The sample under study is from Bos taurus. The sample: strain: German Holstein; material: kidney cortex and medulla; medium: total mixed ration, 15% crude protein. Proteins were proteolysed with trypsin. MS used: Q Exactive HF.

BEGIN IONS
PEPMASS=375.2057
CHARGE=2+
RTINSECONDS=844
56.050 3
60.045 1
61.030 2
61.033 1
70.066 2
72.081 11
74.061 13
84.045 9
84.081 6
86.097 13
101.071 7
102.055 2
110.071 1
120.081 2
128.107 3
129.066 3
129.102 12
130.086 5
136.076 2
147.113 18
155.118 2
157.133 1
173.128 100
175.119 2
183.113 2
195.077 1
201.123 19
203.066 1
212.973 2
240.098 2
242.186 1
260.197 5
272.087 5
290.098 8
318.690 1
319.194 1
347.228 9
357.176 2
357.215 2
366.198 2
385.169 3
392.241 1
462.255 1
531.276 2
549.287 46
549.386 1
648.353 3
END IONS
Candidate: TVSDSIK
Confidence: very high, 98%
Mods: none
Chemical formula: C31H56N8O13
Monoisotopic mass: 748.3967 Da
Cleavages seen: 6 of 6
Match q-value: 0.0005
Observed mass: 748.397 Da
Marked peaks: imm S at 60.045, imm V at 72.081, a1 at 74.061, imm K-NH3 at 84.081, imm L/I at 86.097, y1-H2O at 129.102, y1-NH3 at 130.086, y1 at 147.113, a2 at 173.128, b2-H2O at 183.113, b2 at 201.123, internal SD at 203.066, y2-H2O at 242.186, y2 at 260.197, internal SDS-H2O at 272.087, internal SDS at 290.098, y3 at 347.228, precursor-H2O²⁺ at 366.198, b4-H2O at 385.169, y4 at 462.255, y5-H2O at 531.276, y5 at 549.287, y6 at 648.353